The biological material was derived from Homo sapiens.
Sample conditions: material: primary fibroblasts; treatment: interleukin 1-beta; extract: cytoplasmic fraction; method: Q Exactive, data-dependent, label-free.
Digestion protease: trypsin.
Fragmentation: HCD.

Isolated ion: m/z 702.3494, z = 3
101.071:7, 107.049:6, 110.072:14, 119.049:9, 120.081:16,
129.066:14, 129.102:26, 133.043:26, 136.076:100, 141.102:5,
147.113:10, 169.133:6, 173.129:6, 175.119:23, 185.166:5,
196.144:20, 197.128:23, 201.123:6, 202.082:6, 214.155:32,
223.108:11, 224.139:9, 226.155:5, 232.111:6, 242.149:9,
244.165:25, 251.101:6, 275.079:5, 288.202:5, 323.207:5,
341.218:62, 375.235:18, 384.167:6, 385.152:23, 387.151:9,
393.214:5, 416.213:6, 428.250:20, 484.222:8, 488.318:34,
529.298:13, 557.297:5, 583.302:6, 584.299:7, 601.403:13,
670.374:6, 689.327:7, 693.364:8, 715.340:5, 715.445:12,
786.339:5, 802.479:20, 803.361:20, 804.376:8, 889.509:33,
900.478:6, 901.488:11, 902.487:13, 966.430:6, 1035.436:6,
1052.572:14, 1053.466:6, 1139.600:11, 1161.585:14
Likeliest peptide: KGTEIC(cam)NYSYSSNILSIR
Confidence in the match: 99%
Modified residues: carbamidomethylation on C6
Formula: C90H145N25O31S
Precursor error: +0.2 ppm
Explained intensity: 49%
Backbone bonds with an ion: 13 of 17
Protein: WD repeat domain phosphoinositide-interacting protein 1 (WIPI1, Q5MNZ9)
Location: 90-107
Taxon: Homo sapiens
Order taken from the database: K1-E4, N7-Y8
Peak labels: imm(Y) (136.076); int(NIL) (341.218); y4 (488.318); y8 (889.509); imm(C(cam)) (133.043); y1 (175.119); y7 (802.479); int(SNIL) (428.250); y3 (375.235); y9 (1052.572); b5 (529.298); y5 (601.403); y6 (715.445); y10 (1139.600); b6 (689.327); b9 (1053.466); b4 (416.213); b8 (966.430); b7-NH3 (786.339); y2 (288.202)